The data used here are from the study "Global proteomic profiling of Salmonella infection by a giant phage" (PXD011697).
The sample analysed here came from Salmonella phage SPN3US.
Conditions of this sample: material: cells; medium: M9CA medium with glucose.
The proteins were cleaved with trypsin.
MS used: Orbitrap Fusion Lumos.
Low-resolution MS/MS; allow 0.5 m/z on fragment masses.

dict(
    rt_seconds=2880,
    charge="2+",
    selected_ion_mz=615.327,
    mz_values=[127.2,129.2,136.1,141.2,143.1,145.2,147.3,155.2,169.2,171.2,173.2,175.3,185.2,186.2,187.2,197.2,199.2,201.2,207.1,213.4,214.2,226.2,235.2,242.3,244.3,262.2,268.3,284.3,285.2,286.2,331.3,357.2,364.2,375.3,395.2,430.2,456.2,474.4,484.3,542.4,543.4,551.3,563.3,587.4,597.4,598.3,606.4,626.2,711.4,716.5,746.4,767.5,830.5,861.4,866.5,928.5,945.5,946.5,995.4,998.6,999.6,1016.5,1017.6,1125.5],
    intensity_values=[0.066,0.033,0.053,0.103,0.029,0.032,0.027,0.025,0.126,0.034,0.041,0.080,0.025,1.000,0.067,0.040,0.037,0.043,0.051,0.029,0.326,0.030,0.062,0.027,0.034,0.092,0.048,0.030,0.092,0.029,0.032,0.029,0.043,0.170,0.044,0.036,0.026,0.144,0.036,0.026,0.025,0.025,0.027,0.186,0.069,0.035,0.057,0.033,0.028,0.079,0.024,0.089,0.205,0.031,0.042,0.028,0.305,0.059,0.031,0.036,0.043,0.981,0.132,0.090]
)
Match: NVADNELVLSR (prob. 99%)
Molecular formula: C51H88N16O19; Monoisotopic mass: 1228.6412 Da; Bonds covered: 9 of 10; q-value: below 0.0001; Residues the ladder does not order: N1-V2
Ions assigned: y1+ = 175.3, y2+ = 262.2, y3+ = 375.3, y4+ = 474.4, y5+ = 587.4, y6+ = 716.5, y7+ = 830.5, y8+ = 945.5, y9+ = 1016.5, b2+ = 214.2, b3+ = 285.2, y2-H2O+ = 244.3, y3-H2O+ = 357.2, y4-H2O+ = 456.2, y8-NH3+ = 928.5, y9-H2O+ = 998.6, y9-NH3+ = 999.6, b2-NH3+ = 197.2, b3-NH3+ = 268.3, b6-NH3+ = 626.2, a2+ = 186.2, p-H2O++ = 606.4, y8+ M+1 = 946.5, y9+ M+1 = 1017.6